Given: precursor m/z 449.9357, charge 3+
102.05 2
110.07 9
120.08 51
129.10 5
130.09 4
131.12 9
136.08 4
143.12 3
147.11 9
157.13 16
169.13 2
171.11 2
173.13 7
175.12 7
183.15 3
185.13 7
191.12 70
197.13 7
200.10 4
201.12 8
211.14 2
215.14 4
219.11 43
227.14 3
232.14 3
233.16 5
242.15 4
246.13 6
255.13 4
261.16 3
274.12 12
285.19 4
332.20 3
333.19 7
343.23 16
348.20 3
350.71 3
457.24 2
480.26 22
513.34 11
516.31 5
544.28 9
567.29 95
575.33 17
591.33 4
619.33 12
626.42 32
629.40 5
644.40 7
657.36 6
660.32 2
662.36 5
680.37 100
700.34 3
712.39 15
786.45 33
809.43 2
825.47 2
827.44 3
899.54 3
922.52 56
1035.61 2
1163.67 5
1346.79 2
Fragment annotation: 175.12 is y1+; 575.33 is y5+; 712.39 is y6+; 825.47 is y7+; 922.52 is y8+; 1035.61 is y9+; 1163.67 is y11+; 185.13 is b2+; 242.15 is b3+; 157.13 is a2+; 200.10 is internal AGA; 348.20 is internal PIH; 110.07 is H immonium; 120.08 is F immonium
Top candidate: LAGALPIHPGFVR, probability 50%; alternatively LAGAIPIHPGFVR, probability 50%
I/L variants: identical fragment masses.
Measured neutral mass: 1346.785 Da

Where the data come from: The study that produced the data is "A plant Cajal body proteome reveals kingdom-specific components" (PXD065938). The sample was taken from Nicotiana benthamiana. Conditions of this sample: material: leaf nuclear fractions and isolated Cajal bodies; extract: fluorescence-activated sorted nuclei and particles, crosslink reversed; method: label-free, Orbitrap Exploris 480, top20 HCD; pooled peak list. The proteins were cleaved with trypsin. The peak lists were processed by MaxQuant, which moves fragments of known charge to their 1+ m/z.